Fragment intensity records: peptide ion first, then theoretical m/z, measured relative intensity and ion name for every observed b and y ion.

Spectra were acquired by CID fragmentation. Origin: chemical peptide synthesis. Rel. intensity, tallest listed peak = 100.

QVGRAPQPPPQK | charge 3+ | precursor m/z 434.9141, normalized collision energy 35
283.668 24 y5^2+
305.177 24 b6^2+
396.224 6 y7^2+
538.304 29 y10^2+
566.330 100 y5
578.815 6 b11^2+
609.347 6 b6

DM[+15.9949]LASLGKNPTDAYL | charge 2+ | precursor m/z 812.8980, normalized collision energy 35
263.070 2 b2
295.165 11 y2
366.202 4 y3
376.154 5 b3
447.191 7 b4
481.229 2 y4
534.223 4 b5
582.277 2 y5
625.325 1 y12^2+
630.300 10 b12^2+
647.307 12 b6
665.819 52 b13^2+
679.330 24 y6
681.867 14 y13^2+
704.328 6 b7
747.351 100 b14^2+
755.385 14 y14^2+
793.373 12 y7
832.423 8 b8
921.468 7 y8
946.466 27 b9
978.489 29 y9
1043.519 1 b10
1091.573 7 y10
1144.567 5 b11
1178.605 12 y11
1249.642 3 y12
1259.594 12 b12
1330.631 24 b13
1362.726 2 y13

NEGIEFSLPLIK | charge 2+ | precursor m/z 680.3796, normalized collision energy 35
244.093 14 b2
260.197 8 y2
301.114 20 b3
335.729 5 y6^2+
373.281 8 y3
409.263 3 y7^2+
414.198 15 b4
470.334 44 y4
473.784 6 y8^2+
530.326 15 y9^2+
543.241 23 b5
558.837 14 y10^2+
583.418 26 y5
623.358 29 y11^2+
670.450 100 y6
690.309 8 b6
777.341 14 b7
817.518 38 y7
890.425 38 b8
946.561 74 y8
987.478 5 b9
1059.645 11 y9
1100.562 9 b10
1116.666 32 y10
1213.646 23 b11
1245.709 5 y11

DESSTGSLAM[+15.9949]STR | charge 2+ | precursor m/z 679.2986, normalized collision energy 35
245.077 15 b2
276.167 10 y2
332.109 19 b3
363.199 33 y3
419.141 3 b4
470.232 6 y9^2+
510.234 41 y4
513.748 4 y10^2+
520.189 9 b5
557.264 50 y11^2+
577.210 6 b6
581.271 100 y5
621.785 9 y12^2+
664.242 14 b7
694.355 32 y6
777.326 22 b8
781.387 31 y7
838.409 79 y8
848.363 17 b9
939.456 42 y9
995.399 18 b10
1026.488 23 y10
1082.431 8 b11
1113.521 22 y11
1183.478 8 b12

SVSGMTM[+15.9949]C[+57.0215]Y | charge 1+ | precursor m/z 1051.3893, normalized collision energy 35
342.112 7 y2
462.202 2 b5
489.147 20 y3
563.249 2 b6
590.195 27 y4
710.285 11 b7
721.235 7 y5
778.257 20 y6
865.289 100 y7
870.315 24 b8

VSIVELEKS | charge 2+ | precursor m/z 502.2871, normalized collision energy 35
187.108 29 b2
234.145 20 y2
238.639 9 y4^2+
300.192 19 b3
363.187 16 y3
399.260 39 b4
409.237 28 y7^2+
449.766 80 b8^2+
452.753 4 y8^2+
476.271 23 y4
528.303 29 b5
605.314 66 y5
641.387 24 b6
704.383 100 y6
770.429 83 b7
817.467 97 y7
898.524 36 b8
904.499 26 y8

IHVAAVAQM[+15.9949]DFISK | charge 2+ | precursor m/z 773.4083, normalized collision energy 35
234.145 13 y2
251.150 35 b2
331.703 2 b7^2+
347.229 7 y3
350.219 43 b3
421.256 15 b4
478.231 4 y8^2+
492.293 39 b5
494.297 20 y4
527.766 7 y9^2+
563.284 9 y10^2+
591.361 80 b6
598.803 2 y11^2+
600.298 7 b11^2+
609.324 15 y5
648.337 4 y12^2+
656.840 7 b12^2+
662.398 39 b7
700.356 17 b13^2+
716.866 30 y13^2+
756.360 41 y6
790.457 15 b8
884.418 35 y7
937.492 13 b9
955.455 100 y8
1052.519 15 b10
1054.524 59 y9
1125.561 39 y10
1196.598 85 y11
1199.588 22 b11
1295.666 70 y12
1312.672 43 b12
1399.704 17 b13

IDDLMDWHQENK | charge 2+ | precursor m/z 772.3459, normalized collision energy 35
229.118 3 b2
261.156 12 y2
344.145 42 b3
390.198 8 y3
421.201 3 y6^2+
457.229 12 b4
478.715 2 y7^2+
518.257 23 y4
544.235 9 y8^2+
577.750 1 b9^2+
588.270 11 b5
600.777 49 y9^2+
655.316 48 y5
658.290 100 y10^2+
699.293 3 b11^2+
703.297 21 b6
715.804 40 y11^2+
841.395 76 y6
889.376 11 b7
956.422 83 y7
1026.435 38 b8
1087.463 66 y8
1154.494 21 b9
1200.547 9 y9
1283.536 34 b10
1315.574 6 y10
1397.579 14 b11
1430.600 2 y11

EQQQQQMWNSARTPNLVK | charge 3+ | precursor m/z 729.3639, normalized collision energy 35
258.108 2 b2
386.167 2 b3
414.259 4 y7^2+
449.777 7 y8^2+
493.293 17 y9^2+
550.315 49 y10^2+
570.361 5 y5
643.354 100 y11^2+
671.409 4 y6
708.874 63 y12^2+
770.343 1 b6
772.904 81 y13^2+
827.510 2 y7
836.933 77 y14^2+
901.383 64 b7
964.992 33 y16^2+
985.579 2 y9
1020.489 1 b17^2+
1029.021 1 y17^2+
1416.742 4 y12

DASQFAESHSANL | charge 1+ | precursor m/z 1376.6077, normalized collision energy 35
541.273 11 y5
620.267 1 b6
628.305 15 y6
749.310 3 b7
757.348 6 y7
828.385 9 y8
836.342 4 b8
973.401 28 b9
975.453 8 y9
1060.433 46 b10
1103.512 6 y10
1131.470 37 b11
1190.544 10 y11
1245.513 57 b12
1261.581 100 y12

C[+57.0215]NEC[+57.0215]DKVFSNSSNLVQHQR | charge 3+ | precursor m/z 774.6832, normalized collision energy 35
275.081 10 b2
284.651 6 y4^2+
303.178 16 y2
334.185 6 y5^2+
390.727 10 y6^2+
404.123 23 b3
440.236 52 y3
447.749 10 y7^2+
453.676 10 b7^2+
491.265 13 y8^2+
527.210 6 b8^2+
534.781 16 y9^2+
564.154 13 b4
568.295 84 y4
570.726 19 b9^2+
591.802 26 y10^2+
627.748 29 b10^2+
635.318 29 y11^2+
667.363 100 y5
671.264 13 b11^2+
679.181 23 b5
708.853 48 y12^2+
714.780 13 b12^2+
758.387 87 y13^2+
780.448 16 y6
807.276 13 b6
822.434 68 y14^2+
828.343 26 b14^2+
877.877 13 b15^2+
879.948 19 y15^2+
894.490 35 y7
906.344 29 b7
941.907 10 b16^2+
959.963 55 y16^2+
981.522 35 y8
1010.436 29 b17^2+
1024.484 58 y17^2+
1053.413 23 b8
1068.554 23 y9
1074.465 23 b18^2+
1081.506 6 y18^2+
1140.445 10 b9
1182.597 13 y10
1254.488 6 b10
1269.629 10 y11

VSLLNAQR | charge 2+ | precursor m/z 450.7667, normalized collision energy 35
175.119 9 y1
187.108 15 b2
244.632 1 y4^2+
300.192 20 b3
301.174 5 y5^2+
303.178 17 y2
357.716 45 y6^2+
374.215 83 y3
401.233 16 y7^2+
413.276 44 b4
488.258 100 y4
527.319 17 b5
598.356 7 b6
601.342 64 y5
714.426 53 y6
726.414 7 b7
801.458 20 y7